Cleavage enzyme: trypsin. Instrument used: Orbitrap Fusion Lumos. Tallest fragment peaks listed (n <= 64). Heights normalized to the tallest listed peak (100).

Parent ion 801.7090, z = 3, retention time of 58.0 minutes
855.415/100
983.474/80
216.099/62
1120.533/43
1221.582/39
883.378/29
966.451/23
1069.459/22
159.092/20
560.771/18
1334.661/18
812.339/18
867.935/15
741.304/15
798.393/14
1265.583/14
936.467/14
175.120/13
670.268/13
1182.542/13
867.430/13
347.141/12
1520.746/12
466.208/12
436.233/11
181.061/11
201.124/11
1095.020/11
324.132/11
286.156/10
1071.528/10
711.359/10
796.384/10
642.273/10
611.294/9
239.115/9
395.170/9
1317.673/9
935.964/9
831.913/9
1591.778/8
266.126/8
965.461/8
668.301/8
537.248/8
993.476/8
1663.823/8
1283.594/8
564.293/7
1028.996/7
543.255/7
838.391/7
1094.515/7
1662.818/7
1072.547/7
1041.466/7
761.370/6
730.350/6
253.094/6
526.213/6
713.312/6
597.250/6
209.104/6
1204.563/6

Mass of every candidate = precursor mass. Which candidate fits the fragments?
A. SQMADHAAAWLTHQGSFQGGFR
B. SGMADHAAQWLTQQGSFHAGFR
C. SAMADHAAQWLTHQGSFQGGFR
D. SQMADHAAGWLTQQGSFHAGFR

Option A.

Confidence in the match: 99%
Identified fragments: Imm-W 159.092, y1 175.120, internal HA 209.104, b2 216.099, internal TH 239.115, internal DH 253.094, internal HQ 266.126, internal ADH 324.132, b3 347.141, internal ADHA 395.170, y4 436.233, y10++ 560.771, y5 564.293, y11++ 611.294, a6 642.273, b6 670.268, y6 711.359, b7 741.304, y7 798.393, b8 812.339, y15++ 831.913, y8-NH3 838.391, y8 855.415, y16++ 867.430, y16++ M+1 867.935, b9 883.378, y17++ 935.964, y17++ M+1 936.467, y9-H2O 965.461, y9-NH3 966.451, y9 983.474, y18++ 993.476, y19++ 1028.996, b20++ 1041.466, b10 1069.459, y20++ 1094.515, y20++ M+1 1095.020, y10 1120.533, b11 1182.542, y11-NH3 1204.563, y11 1221.582, b12-H2O 1265.583, b12 1283.594, y12 1334.661, y13 1520.746, y14 1591.778, y15 1662.818, y15 M+1 1663.823